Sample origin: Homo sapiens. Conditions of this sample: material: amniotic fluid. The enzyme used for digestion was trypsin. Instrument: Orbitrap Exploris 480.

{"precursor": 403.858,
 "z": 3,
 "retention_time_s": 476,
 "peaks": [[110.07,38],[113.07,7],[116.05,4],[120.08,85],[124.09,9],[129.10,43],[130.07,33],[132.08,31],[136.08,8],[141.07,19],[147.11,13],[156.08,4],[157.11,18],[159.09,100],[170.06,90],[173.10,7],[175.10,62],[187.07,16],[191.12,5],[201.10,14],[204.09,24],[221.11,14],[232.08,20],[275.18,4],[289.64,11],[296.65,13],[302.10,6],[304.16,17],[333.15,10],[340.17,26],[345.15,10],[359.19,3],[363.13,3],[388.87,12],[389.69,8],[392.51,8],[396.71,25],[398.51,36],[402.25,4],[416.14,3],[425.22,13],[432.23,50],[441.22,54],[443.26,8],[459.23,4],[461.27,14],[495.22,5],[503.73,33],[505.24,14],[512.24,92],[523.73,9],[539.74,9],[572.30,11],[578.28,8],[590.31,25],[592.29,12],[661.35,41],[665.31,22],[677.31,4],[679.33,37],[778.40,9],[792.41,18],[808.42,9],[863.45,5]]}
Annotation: -
Potential peptides: no reliable match
Precursor neutral mass: 1208.552 Da